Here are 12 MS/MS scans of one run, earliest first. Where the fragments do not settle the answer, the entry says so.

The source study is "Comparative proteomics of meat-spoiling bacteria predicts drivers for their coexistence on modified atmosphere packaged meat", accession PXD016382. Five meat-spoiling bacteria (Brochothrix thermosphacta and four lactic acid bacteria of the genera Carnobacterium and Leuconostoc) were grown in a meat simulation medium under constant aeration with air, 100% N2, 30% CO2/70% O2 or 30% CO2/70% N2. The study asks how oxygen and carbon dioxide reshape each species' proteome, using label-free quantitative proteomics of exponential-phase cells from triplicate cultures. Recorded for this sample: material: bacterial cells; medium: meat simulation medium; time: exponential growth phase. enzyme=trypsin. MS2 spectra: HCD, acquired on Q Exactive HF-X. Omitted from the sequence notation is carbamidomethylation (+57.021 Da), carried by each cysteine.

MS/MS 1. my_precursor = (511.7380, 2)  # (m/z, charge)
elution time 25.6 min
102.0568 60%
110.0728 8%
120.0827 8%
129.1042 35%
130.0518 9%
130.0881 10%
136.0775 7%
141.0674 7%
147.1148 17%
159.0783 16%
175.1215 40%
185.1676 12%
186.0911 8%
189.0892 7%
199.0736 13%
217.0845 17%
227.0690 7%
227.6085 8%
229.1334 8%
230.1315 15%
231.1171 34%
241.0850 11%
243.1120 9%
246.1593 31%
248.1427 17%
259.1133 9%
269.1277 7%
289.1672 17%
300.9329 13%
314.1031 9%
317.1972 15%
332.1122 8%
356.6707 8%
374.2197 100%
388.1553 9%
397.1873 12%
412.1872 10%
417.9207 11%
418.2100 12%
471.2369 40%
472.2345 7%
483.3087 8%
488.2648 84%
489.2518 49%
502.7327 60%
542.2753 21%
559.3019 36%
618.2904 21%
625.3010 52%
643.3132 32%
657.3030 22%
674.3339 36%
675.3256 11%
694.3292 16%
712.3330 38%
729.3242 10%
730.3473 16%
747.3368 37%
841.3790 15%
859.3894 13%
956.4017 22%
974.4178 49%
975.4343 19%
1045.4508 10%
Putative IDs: {"QFEQ(+0.98)AENR": "99%"}
Ions assigned:
  102.0568 imm(E)
  120.0827 imm(F)
  175.1215 y1
  248.1427 a2
  259.1133 b2-NH3
  289.1672 y2
  388.1553 b3-NH3
  418.2100 y3
  471.2369 y4-H2O
  489.2518 y4
  502.7327 p-H2O(2+)
  618.2904 y5
  729.3242 y6-H2O
  747.3368 y6

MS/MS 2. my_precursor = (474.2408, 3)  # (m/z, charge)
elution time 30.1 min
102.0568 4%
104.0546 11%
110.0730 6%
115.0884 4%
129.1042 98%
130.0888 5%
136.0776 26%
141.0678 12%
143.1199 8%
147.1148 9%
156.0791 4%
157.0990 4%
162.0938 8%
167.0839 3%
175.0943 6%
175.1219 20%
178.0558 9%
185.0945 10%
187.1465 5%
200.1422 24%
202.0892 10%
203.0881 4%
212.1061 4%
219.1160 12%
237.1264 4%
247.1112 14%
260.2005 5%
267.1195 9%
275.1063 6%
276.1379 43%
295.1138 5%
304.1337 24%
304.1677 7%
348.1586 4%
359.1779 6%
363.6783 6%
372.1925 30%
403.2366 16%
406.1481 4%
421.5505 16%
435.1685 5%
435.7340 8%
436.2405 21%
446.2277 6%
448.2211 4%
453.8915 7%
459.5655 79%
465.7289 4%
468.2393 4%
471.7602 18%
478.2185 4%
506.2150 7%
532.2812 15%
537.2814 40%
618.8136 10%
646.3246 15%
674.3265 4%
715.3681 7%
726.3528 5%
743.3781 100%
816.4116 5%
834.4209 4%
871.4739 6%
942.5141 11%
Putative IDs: {"TT(-18.01)YMAKPNEVER": "60%", "T(-18.01)TYMAKPNEVER": "30%"}
Ions assigned (top candidate):
  102.0568 imm(E)
  104.0546 imm(M)
  136.0776 imm(Y)
  157.0990 a2
  167.0839 b2-H2O
  175.0943 internal MA-CO
  175.1219 y1
  185.0945 b2
  200.1422 internal AK
  203.0881 internal MA
  212.1061 internal PN
  219.1160 internal T(-18.01)Y-CO
  247.1112 internal T(-18.01)Y
  267.1195 internal YM-CO
  295.1138 internal YM
  304.1677 y2
  348.1586 b3
  363.6783 y6-NH3(2+)
  372.1925 y6(2+)
  403.2366 y3
  436.2405 y7(2+)
  468.2393 p-H2O(3+)
  471.7602 y8(2+)
  532.2812 y4
  537.2814 y9(2+)
  618.8136 y10(2+)
  646.3246 y5
  726.3528 y6-NH3
  743.3781 y6
  871.4739 y7
  942.5141 y8

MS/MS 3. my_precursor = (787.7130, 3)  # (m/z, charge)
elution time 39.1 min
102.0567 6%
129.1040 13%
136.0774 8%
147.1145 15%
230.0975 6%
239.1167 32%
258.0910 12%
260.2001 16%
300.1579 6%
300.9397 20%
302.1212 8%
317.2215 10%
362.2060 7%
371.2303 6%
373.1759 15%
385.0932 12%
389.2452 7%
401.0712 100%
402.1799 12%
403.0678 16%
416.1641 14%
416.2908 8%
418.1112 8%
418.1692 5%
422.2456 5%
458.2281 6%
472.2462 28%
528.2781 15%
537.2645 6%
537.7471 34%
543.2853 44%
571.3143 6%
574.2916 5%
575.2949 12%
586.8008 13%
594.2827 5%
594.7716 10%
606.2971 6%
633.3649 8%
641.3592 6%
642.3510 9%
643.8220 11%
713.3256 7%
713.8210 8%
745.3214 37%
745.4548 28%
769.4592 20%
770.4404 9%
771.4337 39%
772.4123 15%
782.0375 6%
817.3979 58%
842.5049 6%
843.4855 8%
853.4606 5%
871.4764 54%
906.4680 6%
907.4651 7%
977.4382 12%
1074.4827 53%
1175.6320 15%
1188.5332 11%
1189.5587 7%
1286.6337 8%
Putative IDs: {"THYKLEVPGM(+15.99)NPCPNCGELK via the M+1 peak": "85%", "THYKLEVP(+15.99)GMNPCPNCGELK via the M+1 peak": "15%"}
Ions assigned (top candidate):
  102.0567 imm(E)
  129.1040 y1-H2O
  136.0774 imm(Y)
  147.1145 y1
  239.1167 b2
  260.2001 y2
  300.1579 internal GEL
  302.1212 internal PGM(+15.99)
  371.2303 y3-H2O
  389.2452 y3
  402.1799 b3
  416.1641 internal PGM(+15.99)N
  537.7471 y9(2+)
  586.8008 b10(2+)
  594.7716 y10(2+)
  606.2971 y5
  643.8220 b11(2+)
  713.3256 y13-CH4SO(2+)
  713.8210 y13-CH4SO(2+) M+1
  745.3214 y13(2+)
  772.4123 b6
  817.3979 y7
  843.4855 a7
  853.4606 b7-H2O
  871.4764 b7
  977.4382 b17-H2O(2+)
  1074.4827 y9
  1188.5332 y10
  1286.6337 b11

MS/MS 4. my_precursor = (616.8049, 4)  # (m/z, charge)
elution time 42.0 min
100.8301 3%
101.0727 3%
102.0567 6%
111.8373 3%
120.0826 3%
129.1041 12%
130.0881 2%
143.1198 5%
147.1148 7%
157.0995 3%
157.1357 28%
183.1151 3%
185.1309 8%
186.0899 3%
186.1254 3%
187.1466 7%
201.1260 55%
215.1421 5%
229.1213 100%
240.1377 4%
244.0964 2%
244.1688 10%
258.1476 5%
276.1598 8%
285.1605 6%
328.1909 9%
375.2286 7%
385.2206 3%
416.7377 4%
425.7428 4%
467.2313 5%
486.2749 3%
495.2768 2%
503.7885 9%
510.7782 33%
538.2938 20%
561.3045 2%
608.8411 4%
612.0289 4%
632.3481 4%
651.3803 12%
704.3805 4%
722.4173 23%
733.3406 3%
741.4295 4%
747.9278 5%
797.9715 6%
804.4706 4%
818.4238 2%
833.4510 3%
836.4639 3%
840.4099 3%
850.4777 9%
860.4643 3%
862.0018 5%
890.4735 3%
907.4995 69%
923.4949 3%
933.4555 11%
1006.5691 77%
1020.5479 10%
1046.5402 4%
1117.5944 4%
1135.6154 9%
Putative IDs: {"AIEEKEFQENEALN(+0.98)NAFTHTK": "85%", "AIEEKEFQENEALNN(+0.98)AFTHTK": "5%"}
Ions assigned (top candidate):
  101.0727 imm(Q)
  102.0567 imm(E)
  120.0826 imm(F)
  129.1041 y1-H2O
  130.0881 y1-NH3
  147.1148 y1
  157.1357 a2
  185.1309 b2
  385.2206 y3
  467.2313 y8(2+)
  486.2749 y4
  704.3805 y6
  818.4238 y7
  933.4555 y8
  1046.5402 y9

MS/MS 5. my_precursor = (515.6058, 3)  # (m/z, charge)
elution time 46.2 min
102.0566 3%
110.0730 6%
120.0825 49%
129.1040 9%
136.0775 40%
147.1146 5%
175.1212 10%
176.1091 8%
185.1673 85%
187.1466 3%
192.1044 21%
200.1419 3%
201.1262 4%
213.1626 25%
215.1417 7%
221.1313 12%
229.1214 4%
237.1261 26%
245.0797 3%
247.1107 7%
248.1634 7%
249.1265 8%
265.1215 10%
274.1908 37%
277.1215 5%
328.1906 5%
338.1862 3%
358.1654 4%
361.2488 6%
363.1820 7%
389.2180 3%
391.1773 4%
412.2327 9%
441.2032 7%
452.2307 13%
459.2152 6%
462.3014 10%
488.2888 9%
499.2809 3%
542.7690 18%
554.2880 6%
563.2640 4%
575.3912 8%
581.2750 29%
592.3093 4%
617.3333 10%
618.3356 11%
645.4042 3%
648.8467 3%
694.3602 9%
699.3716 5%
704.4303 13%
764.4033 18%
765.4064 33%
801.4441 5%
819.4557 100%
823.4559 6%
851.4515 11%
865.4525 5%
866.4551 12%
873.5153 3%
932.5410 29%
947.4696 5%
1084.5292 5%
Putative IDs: {"FTLVHN(-17.03)GVIENYR": "70%"}
Ions assigned:
  102.0566 imm(E)
  110.0730 imm(H)
  120.0825 imm(F)
  136.0775 imm(Y)
  175.1212 y1
  221.1313 a2
  249.1265 b2
  338.1862 y2
  391.1773 internal VHN(-17.03)G
  452.2307 y3
  542.7690 y9(2+)
  563.2640 y4-H2O
  581.2750 y4
  592.3093 y10(2+)
  648.8467 y11(2+)
  694.3602 y5
  699.3716 y12(2+)
  823.4559 a8
  851.4515 b8
  947.4696 y8
  1084.5292 y9

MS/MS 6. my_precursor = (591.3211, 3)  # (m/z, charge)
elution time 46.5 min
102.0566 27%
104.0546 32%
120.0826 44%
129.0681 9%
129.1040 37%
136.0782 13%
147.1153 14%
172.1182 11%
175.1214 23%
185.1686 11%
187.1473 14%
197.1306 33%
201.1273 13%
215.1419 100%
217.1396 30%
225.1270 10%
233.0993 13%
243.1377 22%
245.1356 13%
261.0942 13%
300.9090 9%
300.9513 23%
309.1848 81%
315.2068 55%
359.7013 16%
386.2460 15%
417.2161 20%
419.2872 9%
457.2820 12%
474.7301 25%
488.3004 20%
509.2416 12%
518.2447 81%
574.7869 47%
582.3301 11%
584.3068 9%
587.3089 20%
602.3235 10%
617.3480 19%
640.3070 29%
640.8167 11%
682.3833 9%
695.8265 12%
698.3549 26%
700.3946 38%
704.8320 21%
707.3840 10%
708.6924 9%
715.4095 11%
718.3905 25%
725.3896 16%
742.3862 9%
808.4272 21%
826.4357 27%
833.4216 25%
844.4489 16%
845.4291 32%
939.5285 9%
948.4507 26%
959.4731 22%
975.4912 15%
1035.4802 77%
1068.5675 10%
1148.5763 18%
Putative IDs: {"ITKEDILNFN(-17.03)GSAAPAK": "55%"}
Ions assigned:
  102.0566 imm(E)
  120.0826 imm(F)
  129.1040 y1-H2O
  147.1153 y1
  187.1473 a2
  197.1306 b2-H2O
  201.1273 y2-NH3
  215.1419 b2
  315.2068 y3
  386.2460 y4
  457.2820 y5
  584.3068 y7-NH3
  587.3089 b5
  682.3833 b6-H2O
  698.3549 y8
  700.3946 b6
  845.4291 y9
  959.4731 y10

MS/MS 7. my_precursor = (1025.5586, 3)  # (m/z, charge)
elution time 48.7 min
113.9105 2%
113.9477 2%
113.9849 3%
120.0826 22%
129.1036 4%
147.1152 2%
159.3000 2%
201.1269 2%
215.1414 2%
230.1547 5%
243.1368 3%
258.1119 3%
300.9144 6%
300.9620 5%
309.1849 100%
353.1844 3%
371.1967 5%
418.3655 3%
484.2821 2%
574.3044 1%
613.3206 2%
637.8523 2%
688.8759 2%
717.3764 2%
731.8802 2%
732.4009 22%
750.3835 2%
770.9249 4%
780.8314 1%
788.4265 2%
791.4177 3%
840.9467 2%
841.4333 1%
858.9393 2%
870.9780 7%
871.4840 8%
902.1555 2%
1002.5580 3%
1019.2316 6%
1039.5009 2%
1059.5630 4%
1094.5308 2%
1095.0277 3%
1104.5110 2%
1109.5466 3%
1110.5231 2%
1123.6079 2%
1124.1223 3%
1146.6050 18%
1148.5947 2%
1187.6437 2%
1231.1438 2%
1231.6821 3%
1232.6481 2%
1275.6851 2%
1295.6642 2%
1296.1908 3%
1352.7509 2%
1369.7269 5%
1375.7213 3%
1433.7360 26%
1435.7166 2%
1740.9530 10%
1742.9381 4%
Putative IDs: {"EQLIESQKN(+0.98)GASLVTVTKPNSVVAEQFR via the M+1 peak": "80%", "EQLIESQKNGASLVTVTKPNSVVAEQ(+0.98)FR via the M+1 peak": "10%"}
Ions assigned (top candidate):
  120.0826 imm(F)
  258.1119 b2
  353.1844 b3-H2O
  371.1967 b3
  484.2821 b4
  613.3206 b5
  637.8523 y11(2+)
  788.4265 y14(2+)
  791.4177 b15-H2O(2+)
  840.9467 b16-H2O(2+)
  841.4333 b16-NH3(2+)
  1059.5630 y20(2+)
  1110.5231 b10-H2O
  1123.6079 y21(2+)
  1146.6050 y10
  1187.6437 y22(2+)
  1231.1438 y23(2+)
  1295.6642 y24(2+)
  1375.7213 y12

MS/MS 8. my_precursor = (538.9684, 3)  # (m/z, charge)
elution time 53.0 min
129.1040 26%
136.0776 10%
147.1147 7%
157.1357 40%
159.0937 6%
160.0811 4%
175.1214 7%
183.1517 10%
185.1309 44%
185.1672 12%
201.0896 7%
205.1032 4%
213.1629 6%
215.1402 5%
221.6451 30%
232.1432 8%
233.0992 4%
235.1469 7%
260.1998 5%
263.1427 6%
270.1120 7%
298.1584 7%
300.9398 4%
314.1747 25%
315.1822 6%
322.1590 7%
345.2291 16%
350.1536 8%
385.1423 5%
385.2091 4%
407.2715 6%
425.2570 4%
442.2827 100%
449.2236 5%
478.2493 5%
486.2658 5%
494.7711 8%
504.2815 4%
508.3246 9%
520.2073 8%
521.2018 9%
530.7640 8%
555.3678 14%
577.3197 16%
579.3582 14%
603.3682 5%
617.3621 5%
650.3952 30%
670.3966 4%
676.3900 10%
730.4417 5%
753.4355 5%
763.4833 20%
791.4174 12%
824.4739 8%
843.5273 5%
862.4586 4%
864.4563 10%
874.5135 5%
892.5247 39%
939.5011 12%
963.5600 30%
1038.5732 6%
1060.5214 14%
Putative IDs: {"KWYVVDAT(-18.01)DIPLGR": "85%"}
Ions assigned:
  136.0776 imm(Y)
  159.0937 imm(W)
  175.1214 y1
  221.6451 y4(2+)
  232.1432 y2
  270.1120 internal DAT(-18.01)
  298.1584 b2-NH3
  314.1747 internal VVD
  315.1822 b2
  345.2291 y3
  385.1423 internal DAT(-18.01)D
  425.2570 y4-NH3
  442.2827 y4
  449.2236 internal WYV
  478.2493 b3
  530.7640 b9(2+)
  555.3678 y5
  577.3197 b4
  670.3966 y6
  676.3900 b5
  753.4355 y7
  791.4174 b6
  824.4739 y8
  862.4586 b7
  939.5011 y9
  1038.5732 y10
  1060.5214 b9

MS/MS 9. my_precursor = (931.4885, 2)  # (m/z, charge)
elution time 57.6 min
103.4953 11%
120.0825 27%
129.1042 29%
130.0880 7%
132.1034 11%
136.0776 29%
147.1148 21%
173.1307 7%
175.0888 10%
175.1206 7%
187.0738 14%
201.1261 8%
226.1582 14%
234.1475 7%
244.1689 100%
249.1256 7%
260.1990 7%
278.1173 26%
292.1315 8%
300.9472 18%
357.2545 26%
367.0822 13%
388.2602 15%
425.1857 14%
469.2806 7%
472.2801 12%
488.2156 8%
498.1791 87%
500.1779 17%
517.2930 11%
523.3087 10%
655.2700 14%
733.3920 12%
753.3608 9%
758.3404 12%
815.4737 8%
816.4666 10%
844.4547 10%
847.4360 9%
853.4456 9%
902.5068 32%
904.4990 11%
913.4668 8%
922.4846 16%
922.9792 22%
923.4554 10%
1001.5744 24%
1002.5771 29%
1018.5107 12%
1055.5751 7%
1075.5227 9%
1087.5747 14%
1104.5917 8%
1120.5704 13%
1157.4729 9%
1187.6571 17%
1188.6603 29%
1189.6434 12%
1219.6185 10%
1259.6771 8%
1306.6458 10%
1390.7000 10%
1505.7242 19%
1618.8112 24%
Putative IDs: {"KGTGQGNDFLGW(+15.99)IDLPK": "75%"}
Ions assigned:
  120.0825 imm(F)
  129.1042 y1-H2O
  130.0880 y1-NH3
  147.1148 y1
  226.1582 y2-H2O
  244.1689 y2
  357.2545 y3
  472.2801 y4
  488.2156 internal GW(+15.99)ID
  753.3608 b14(2+)
  758.3404 b8
  844.4547 y7
  922.4846 p-H2O(2+)
  922.9792 p-NH3(2+)
  1018.5107 b10
  1075.5227 b11
  1087.5747 y9-NH3
  1104.5917 y9
  1219.6185 y10
  1390.7000 b13
  1505.7242 b14
  1618.8112 b15

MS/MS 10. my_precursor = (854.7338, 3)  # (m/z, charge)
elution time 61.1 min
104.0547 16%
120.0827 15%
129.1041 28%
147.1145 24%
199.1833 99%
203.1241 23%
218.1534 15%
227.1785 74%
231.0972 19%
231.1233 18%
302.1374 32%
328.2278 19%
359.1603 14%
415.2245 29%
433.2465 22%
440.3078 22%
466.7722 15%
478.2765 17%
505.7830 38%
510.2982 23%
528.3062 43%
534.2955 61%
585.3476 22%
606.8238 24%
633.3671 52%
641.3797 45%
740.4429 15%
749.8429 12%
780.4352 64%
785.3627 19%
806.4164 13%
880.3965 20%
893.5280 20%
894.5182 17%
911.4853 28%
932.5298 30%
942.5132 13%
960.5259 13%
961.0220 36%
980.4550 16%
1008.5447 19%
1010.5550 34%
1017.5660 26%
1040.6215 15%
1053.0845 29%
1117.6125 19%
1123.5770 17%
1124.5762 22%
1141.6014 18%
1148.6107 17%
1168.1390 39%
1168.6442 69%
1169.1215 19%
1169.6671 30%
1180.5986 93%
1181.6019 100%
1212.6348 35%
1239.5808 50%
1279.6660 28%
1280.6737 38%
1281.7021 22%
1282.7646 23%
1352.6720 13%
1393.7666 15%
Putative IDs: {"GTEAMLAFNPDTIVALGGGSAM(+15.99)DAAK, carrying a calcium ion in place of two protons (+37.947 Da) at an undetermined site": "40%"}
Ions assigned:
  104.0547 imm(M)
  120.0827 imm(F)
  129.1041 y1-H2O
  147.1145 y1
  218.1534 y2
  359.1603 b4
  880.3965 y10
  980.4550 y20(2+)

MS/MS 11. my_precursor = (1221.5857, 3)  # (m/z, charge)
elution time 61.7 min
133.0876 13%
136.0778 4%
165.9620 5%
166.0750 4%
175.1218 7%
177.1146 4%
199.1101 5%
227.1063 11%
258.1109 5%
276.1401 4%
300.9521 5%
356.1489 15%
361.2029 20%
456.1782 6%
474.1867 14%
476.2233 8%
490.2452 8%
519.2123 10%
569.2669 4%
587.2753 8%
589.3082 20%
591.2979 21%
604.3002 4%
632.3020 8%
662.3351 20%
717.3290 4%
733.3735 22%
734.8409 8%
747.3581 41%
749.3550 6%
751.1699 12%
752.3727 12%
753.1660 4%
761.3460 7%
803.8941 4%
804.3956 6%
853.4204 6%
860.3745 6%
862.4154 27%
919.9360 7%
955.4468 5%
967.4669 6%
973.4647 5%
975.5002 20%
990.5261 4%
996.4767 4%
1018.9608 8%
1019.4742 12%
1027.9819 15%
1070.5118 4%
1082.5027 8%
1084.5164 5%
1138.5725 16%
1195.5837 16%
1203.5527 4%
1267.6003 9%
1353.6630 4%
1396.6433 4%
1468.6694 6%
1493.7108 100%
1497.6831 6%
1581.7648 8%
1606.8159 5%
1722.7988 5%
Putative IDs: {"M(+15.99)KAEIYTNDLGTDIQETDIPEEYLEAATEWR via the M+2 peak": "99%"}
Ions assigned:
  136.0778 imm(Y)
  175.1218 y1
  199.1101 internal PE-CO
  227.1063 internal PE
  258.1109 internal QE
  276.1401 b2
  356.1489 internal PEE
  361.2029 y2
  474.1867 internal QETD
  476.2233 b4
  490.2452 y3
  519.2123 internal PEEY
  589.3082 b5
  591.2979 y4
  632.3020 internal PEEYL
  662.3351 y5
  733.3735 y6
  734.8409 b13(2+)
  747.3581 y12(2+)
  752.3727 b6
  761.3460 internal PEEYLE
  803.8941 y13(2+)
  804.3956 y13(2+) M+1
  853.4204 b7
  862.4154 y7
  919.9360 b16(2+)
  967.4669 b8
  975.5002 y8
  1018.9608 b18-H2O(2+)
  1019.4742 b18-NH3(2+)
  1027.9819 b18(2+)
  1082.5027 b9
  1084.5164 b19(2+)
  1138.5725 y9
  1195.5837 b10
  1267.6003 y10
  1353.6630 b12
  1396.6433 y11
  1468.6694 b13
  1493.7108 y12
  1581.7648 b14
  1606.8159 y13

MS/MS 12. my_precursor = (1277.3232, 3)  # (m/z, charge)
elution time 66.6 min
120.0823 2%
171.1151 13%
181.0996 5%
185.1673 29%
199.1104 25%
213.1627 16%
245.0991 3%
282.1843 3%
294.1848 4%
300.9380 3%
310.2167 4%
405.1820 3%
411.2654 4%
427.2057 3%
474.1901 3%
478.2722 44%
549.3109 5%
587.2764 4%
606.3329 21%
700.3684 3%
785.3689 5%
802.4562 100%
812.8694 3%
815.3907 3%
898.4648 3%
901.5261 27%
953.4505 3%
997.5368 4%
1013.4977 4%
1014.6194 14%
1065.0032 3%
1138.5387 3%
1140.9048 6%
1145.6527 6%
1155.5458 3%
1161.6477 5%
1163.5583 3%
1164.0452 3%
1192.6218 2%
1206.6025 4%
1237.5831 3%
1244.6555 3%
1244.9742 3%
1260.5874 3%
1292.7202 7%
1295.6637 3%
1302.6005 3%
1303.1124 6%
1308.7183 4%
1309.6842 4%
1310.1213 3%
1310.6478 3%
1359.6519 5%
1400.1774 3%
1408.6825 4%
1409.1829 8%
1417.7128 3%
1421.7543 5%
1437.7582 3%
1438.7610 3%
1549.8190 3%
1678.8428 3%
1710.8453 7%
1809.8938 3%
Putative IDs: {"VLPTPMMNIIN(+0.98)GGSHSDAPIAFQEFM(+15.99)IVPVGAPSFK": "20%", "VLPTPM(+15.99)MNIIN(+0.98)GGSHSDAPIAFQEFMIVPVGAPSFK": "20%", "VLPTPMM(+15.99)NIIN(+0.98)GGSHSDAPIAFQEFMIVPVGAPSFK": "20%", "VLPTPM(+15.99)MN(+0.98)IINGGSHSDAPIAFQEFMIVPVGAPSFK": "5%"}
Ions assigned (top candidate):
  120.0823 imm(F)
  171.1151 internal PT-CO
  181.0996 internal PT-H2O
  185.1673 a2
  199.1104 internal PT
  213.1627 b2
  282.1843 internal API
  294.1848 y2
  310.2167 b3
  405.1820 internal FQE
  411.2654 b4
  427.2057 internal PTPM
  474.1901 internal PMMN
  478.2722 y4
  549.3109 y5
  587.2764 internal PMMNI
  606.3329 y6
  802.4562 y8
  901.5261 y9
  997.5368 b9
  1014.6194 y10
  1161.6477 y11
  1206.6025 y34(3+)
  1308.7183 y12
  1408.6825 b26(2+)
  1409.1829 b26(2+) M+1
  1437.7582 y13
  1438.7610 y13 M+1